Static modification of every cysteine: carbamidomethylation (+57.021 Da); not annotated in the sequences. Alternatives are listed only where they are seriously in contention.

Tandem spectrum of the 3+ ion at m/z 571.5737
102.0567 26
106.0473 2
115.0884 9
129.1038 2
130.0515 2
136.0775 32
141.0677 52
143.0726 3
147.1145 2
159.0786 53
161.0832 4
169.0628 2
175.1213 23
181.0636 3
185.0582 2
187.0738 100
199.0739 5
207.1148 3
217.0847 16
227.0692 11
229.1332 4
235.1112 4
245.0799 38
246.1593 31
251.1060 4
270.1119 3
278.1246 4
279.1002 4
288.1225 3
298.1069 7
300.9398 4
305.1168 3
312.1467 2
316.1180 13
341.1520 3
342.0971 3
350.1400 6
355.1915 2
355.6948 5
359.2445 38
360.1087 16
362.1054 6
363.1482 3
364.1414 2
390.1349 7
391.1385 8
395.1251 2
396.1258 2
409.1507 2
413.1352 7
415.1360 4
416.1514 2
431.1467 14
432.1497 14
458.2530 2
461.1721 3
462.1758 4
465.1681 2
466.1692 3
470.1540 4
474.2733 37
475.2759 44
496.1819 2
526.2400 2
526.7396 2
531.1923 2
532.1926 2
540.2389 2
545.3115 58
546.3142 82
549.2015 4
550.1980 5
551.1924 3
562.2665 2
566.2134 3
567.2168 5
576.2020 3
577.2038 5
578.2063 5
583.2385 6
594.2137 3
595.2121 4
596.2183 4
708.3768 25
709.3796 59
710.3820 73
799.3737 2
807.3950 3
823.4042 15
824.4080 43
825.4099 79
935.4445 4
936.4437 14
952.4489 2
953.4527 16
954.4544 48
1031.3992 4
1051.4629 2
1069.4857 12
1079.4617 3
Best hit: HGDCIVGDCMNYSGK
Reliability: strong, 85%
Alternative assignments: none of these [very weak, 15%]
Modifications: only the fixed ones | Formula: C68H105N21O25S3 | Error: +14.0 ppm | Explained intensity: 4% | Backbone bonds with an ion: 4 of 14 | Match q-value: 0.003 | Protein: Phage protein (RAK27_17330, A0AAW9K755) | Observed mass: 1711.699 Da
Peak assignments: {"y1 +K": 147.1145, "y9": 1031.3992, "b4": 470.1540, "b5 +I": 583.2385, "y1-H2O": 129.1038, "y6-H2O^2": 341.1520, "imm(Y)": 136.0775}

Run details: The sample: material: bacterial cells; medium: meat simulation medium; time: exponential growth phase. Peptides were generated by digestion with trypsin. Instrument = Q Exactive HF-X; fragmentation = HCD.